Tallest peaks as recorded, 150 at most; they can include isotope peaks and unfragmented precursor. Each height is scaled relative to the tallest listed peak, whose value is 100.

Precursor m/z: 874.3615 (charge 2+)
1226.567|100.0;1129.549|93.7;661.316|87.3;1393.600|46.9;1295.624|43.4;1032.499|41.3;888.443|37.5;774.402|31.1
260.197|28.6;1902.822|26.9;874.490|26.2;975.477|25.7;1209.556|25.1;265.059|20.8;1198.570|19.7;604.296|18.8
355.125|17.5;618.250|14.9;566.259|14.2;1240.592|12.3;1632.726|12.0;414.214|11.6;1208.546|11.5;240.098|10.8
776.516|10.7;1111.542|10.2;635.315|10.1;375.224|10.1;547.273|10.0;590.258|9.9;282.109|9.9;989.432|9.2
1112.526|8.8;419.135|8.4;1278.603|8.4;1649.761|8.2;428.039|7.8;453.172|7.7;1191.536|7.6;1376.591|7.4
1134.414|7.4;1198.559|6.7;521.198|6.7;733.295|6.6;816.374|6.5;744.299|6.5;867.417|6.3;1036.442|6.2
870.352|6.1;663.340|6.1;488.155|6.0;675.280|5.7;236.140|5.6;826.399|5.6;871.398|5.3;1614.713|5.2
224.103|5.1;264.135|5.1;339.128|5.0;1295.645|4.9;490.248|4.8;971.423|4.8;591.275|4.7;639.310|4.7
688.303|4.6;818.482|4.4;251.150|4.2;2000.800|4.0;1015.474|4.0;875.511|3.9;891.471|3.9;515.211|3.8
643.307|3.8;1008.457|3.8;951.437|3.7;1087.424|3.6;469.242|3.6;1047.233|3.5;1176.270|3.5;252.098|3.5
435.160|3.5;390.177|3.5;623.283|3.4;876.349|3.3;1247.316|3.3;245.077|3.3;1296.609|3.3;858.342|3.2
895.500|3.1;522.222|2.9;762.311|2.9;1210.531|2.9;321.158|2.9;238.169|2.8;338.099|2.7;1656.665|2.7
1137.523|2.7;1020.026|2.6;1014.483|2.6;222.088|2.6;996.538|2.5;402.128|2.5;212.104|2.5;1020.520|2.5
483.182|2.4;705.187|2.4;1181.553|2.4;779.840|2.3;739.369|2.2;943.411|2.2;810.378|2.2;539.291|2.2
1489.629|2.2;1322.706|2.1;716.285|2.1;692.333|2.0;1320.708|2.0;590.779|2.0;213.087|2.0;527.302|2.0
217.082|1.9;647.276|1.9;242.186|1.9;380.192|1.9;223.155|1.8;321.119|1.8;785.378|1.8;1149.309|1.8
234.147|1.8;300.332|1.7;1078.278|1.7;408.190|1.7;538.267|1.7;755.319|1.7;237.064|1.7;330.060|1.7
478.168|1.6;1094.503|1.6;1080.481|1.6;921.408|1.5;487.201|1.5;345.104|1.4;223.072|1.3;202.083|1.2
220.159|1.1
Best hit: (-17.03)-QQDPS(+79.97)PGSNLGGGDDLK
Conf.: 99%
Runners-up: none close
Modifications: cyclisation to pyroglutamate on the N-terminus and phosphorylation on S5
Elemental formula: C68H107N20O32P
Monoisotopic mass: 1746.7098 Da
Matched intensity: 52%
Cleavages seen: 13 of 16
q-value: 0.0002
Observed mass: 1746.708 Da
Order not shown by the fragments: Q1-Q2, P4-S5, L16-K17
Fragment ions: 1129.549 = y12, 661.316 = y7, 1393.600 = y14, 1295.624 = y14-H3PO4, 1032.499 = y11, 888.443 = y9, 774.402 = y8, 260.197 = y2, 975.477 = y10, 265.059 = int(PS(+79.97)), 1198.570 = y13-H3PO4, 604.296 = y6, 355.125 = b3, 618.250 = b6-H3PO4, 240.098 = b2, 1111.542 = y12-H2O, 375.224 = y3, 547.273 = y5, 989.432 = b10-H3PO4, 1112.526 = y12-NH3, 419.135 = int(PS(+79.97)PG), 521.198 = b5-H3PO4, 675.280 = b7-H3PO4, 490.248 = y4, 688.303 = y14-H2O++, 1015.474 = y11-NH3, 643.307 = y7-H2O, 469.242 = int(PGSNL), 876.349 = b9-H3PO4, 762.311 = b8-H3PO4, 338.099 = b3-NH3, 1014.483 = y11-H2O, 222.088 = b2-H2O, 212.104 = a2, 213.087 = int(DP), 242.186 = y2-H2O, 237.064 = int(PS(+79.97)-CO), 345.104 = int(GGDD), 223.072 = b2-NH3, 202.083 = int(SN)

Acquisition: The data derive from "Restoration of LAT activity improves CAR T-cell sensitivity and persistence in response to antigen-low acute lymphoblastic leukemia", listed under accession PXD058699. Sample organism: Homo sapiens. SDS/TCEP lysis, SP3 digestion with Lys-C/trypsin, TiO2 then Fe-NTA phosphopeptide enrichment, high-pH C18 fractionation into 12 concatenated fractions; SILAC (light/medium/heavy) analysed on Q Exactive HF-X. Protein cleavage by trypsin. The instrument was Q Exactive HF-X. Fragments with a clear isotope pattern were recalculated as singly charged ions.